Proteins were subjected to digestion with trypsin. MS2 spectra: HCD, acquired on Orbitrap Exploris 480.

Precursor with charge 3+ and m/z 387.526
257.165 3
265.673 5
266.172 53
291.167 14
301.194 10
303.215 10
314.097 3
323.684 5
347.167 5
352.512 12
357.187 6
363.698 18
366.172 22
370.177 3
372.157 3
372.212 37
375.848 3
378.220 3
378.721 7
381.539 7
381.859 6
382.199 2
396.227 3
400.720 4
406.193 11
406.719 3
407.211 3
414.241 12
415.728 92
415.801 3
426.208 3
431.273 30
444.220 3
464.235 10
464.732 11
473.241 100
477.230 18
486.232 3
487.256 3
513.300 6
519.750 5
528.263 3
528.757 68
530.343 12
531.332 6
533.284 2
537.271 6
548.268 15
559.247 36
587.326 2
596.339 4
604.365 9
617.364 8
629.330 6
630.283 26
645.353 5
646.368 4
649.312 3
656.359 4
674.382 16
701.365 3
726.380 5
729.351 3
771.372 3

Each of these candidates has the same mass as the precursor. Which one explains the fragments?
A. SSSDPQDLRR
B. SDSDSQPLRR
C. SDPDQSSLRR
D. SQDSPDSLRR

Best fit: D
Compare the matched b and y ions: 1 for A, 2 for B, 3 for C and 8 for D.

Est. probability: 99%
Labelled peaks:
- y4-H2O^2, 257.165
- y4^2, 266.172
- b3-NH3, 314.097
- y5^2, 323.684
- y6-NH3^2, 363.698
- y6^2, 372.212
- y7-H2O^2, 406.719
- y7-NH3^2, 407.211
- y7^2, 415.728
- y8-H2O^2, 464.235
- y8-NH3^2, 464.732
- y8^2, 473.241
- y9-H2O^2, 528.263
- y9-NH3^2, 528.757
- y4, 531.332
- y9^2, 537.271
- y5, 646.368
Looks chimeric with: RAESDAVQKR [z=3] - y2 303.215, b3 357.187, y3 431.273, b4 444.220, y4 530.343, b5 559.247, b6 630.283, b7 729.351